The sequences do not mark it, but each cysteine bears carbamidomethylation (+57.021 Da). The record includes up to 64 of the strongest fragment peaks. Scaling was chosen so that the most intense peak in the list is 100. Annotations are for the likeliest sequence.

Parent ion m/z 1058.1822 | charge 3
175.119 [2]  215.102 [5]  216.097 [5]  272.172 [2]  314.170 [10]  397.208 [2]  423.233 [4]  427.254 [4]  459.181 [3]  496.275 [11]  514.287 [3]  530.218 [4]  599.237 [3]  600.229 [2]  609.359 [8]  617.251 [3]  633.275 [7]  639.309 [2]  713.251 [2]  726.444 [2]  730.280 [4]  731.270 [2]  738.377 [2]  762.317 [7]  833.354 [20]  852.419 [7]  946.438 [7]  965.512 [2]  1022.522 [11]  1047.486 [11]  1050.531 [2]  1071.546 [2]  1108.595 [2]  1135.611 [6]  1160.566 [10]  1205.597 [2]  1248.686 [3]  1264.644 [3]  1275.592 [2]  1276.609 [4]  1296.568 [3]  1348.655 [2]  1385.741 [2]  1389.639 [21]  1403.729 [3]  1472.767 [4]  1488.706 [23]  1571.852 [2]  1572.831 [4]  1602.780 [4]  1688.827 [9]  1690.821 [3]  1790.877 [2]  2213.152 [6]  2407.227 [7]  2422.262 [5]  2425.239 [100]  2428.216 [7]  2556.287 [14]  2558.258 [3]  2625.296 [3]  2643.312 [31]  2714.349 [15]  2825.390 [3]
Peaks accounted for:
175.12  y1+
423.23  y3+
639.31  y5+
738.38  y6+
852.42  y7+
965.51  y8+
1022.52  y9+
1135.61  y10+
1248.69  y11+
1385.74  y12+
1472.77  y13+
1571.85  y14+
2213.15  y20+
2425.24  y22+
2556.29  y23+
2643.31  y24+
2714.35  y25+
216.10  b2+
459.18  b4+
530.22  b5+
617.25  b6+
2407.23  y22-H2O+
2625.30  y24-H2O+
2825.39  y26-NH3+
599.24  b6-H2O+
600.23  b6-NH3+
730.28  b7-H2O+
731.27  b7-NH3+
Top candidate: NTDQASMPDNTAAQK[Formyl]VSHLLGINVTDFTR (0.80); or other (0.20)

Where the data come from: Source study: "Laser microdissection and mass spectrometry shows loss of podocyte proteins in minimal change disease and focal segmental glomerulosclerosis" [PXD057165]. organism=Homo sapiens. The sample: material: kidney glomeruli (laser-microdissected, FFPE biopsy); clinical group: membranous nephropathy. The protease here was trypsin. Note that the instrument was Q Exactive.